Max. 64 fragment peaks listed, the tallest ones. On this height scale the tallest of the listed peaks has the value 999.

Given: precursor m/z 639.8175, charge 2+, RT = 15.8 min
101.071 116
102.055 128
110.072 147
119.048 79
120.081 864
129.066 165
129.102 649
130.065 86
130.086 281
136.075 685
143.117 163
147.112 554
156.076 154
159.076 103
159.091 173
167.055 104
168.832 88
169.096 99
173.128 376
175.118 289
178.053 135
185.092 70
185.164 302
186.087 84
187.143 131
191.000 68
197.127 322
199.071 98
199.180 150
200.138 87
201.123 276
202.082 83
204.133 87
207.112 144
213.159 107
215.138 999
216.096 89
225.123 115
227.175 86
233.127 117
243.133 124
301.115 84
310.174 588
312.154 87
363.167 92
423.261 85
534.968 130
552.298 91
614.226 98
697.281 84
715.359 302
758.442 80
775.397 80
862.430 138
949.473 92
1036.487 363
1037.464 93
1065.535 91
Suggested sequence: ELSSFYEIYK, 99%
Modified residues: none; Elemental formula: C61H87N11O19; Monoisotopic mass: 1277.6180 Da; Explained intensity: 59%; Bond coverage: 8 of 9; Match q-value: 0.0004; From protein: C-module-binding factor A (cbfA, O97101); Residues the ladder does not order: E1-L2
Matched peaks:
101.071 116 = unassigned
102.055 128 = a1
110.072 147 = unassigned
119.048 79 = unassigned
120.081 864 = immonium F
129.066 165 = unassigned
129.102 649 = y1-H2O
130.065 86 = unassigned
130.086 281 = y1-NH3
136.075 685 = immonium Y
143.117 163 = unassigned
147.112 554 = y1
156.076 154 = unassigned
159.076 103 = unassigned
159.091 173 = unassigned
167.055 104 = unassigned
168.832 88 = unassigned
169.096 99 = unassigned
173.128 376 = internal-LS-CO
175.118 289 = unassigned
178.053 135 = unassigned
185.092 70 = unassigned
185.164 302 = unassigned
186.087 84 = unassigned
187.143 131 = unassigned
191.000 68 = unassigned
197.127 322 = unassigned
199.071 98 = unassigned
199.180 150 = unassigned
200.138 87 = unassigned
201.123 276 = internal-LS
202.082 83 = unassigned
204.133 87 = unassigned
207.112 144 = unassigned
213.159 107 = unassigned
215.138 999 = a2
216.096 89 = unassigned
225.123 115 = b2-H2O
227.175 86 = unassigned
233.127 117 = unassigned
243.133 124 = b2
301.115 84 = unassigned
310.174 588 = y2
312.154 87 = b3-H2O
363.167 92 = unassigned
423.261 85 = y3
534.968 130 = unassigned
552.298 91 = y4
614.226 98 = unassigned
697.281 84 = unassigned
715.359 302 = y5
758.442 80 = unassigned
775.397 80 = unassigned
862.430 138 = y6
949.473 92 = y7
1036.487 363 = y8
1037.464 93 = unassigned
1065.535 91 = unassigned

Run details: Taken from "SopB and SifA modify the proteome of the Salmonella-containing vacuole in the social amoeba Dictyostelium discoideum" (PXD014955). Organisms in this study: Dictyostelium discoideum and Salmonella enterica subsp. enterica serovar Typhimurium str. 14028S. Peptides were generated by digestion with trypsin. The fragmentation method was HCD, and the measurements were made on Q Exactive.